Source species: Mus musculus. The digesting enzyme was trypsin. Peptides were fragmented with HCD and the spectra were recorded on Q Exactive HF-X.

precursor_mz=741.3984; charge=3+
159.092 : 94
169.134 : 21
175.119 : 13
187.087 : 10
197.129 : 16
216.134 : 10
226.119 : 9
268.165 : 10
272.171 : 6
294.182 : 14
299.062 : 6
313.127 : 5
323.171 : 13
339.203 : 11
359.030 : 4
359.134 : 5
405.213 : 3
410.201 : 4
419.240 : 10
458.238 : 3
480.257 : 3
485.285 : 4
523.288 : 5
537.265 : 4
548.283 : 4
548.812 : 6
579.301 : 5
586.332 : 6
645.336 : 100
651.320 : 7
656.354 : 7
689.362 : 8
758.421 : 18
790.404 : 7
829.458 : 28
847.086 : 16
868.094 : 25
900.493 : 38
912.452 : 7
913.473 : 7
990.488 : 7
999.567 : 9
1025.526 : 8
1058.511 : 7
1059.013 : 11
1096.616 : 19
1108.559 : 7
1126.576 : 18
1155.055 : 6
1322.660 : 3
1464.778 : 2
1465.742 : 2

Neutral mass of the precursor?
Take the m/z, subtract 1.00728, multiply what remains by 3, and you get 2221.173 Da.

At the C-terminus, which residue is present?
Arginine (R)

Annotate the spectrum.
{"y1 +R": 175.119, "y2 +P": 272.171, "y3 +F": 419.240, "y4 +E": 548.283, "y5 +P": 645.336, "y5²⁺": 323.171, "y6 +L": 758.421, "y7 +A": 829.458, "y8 +A": 900.493, "y9 +V": 999.567, "y10 +P": 1096.616, "y10²⁺": 548.812, "b2 +SK": 216.134, "b10": 1025.526, "b11 +T": 1126.576, "b15": 1464.778, "b11-H2O": 1108.559, "PV-CO internal": 169.134, "PV internal": 197.129, "PQ internal": 226.119, "PVA internal": 268.165, "PQL internal": 339.203, "PSPQ internal": 410.201, "PSPQL internal": 523.288}

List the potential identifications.
SKPSPQLSAETPVAALPEFPR
Estimated confidence: 99%
Lower-ranked matches: none

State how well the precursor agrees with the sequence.
The calculated m/z comes out at 741.3987, for an error of -0.4 ppm.

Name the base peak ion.
m/z 645.336 = y5; the last 5 residues (PEFPR), charge 1+.